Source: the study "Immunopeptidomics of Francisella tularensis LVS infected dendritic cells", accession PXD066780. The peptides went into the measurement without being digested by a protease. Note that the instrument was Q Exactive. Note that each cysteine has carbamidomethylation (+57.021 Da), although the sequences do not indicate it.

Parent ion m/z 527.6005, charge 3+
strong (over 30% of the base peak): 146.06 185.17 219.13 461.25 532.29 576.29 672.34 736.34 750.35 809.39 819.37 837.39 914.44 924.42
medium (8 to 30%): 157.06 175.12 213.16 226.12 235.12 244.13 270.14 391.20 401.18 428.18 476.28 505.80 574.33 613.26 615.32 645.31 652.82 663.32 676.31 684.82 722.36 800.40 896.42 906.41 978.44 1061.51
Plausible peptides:
* LVDKFNQGM(+15.99)ANTAR (90%)
Modifications: oxidation on M9 | Elemental formula: C66H109N21O22S | Mass error: +1.3 ppm | Intensity explained: 46% | Precursor neutral mass: 1579.780 Da
Labelled peaks:
y(1): 175.12
y(4): 461.25
y(5): 532.29
y(7): 736.34
y(9): 978.44
y(12)^2+: 684.82
b(2): 213.16
y(6)-CH4SO: 615.32
y(7)-CH4SO: 672.34
y(8)-CH4SO: 800.40
y(9)-CH4SO: 914.44
y(10)-CH4SO: 1061.51
y(12)-CH4SO^2+: 652.82
y(12)-NH3^2+: 676.31
a(2): 185.17
internal DKF: 391.20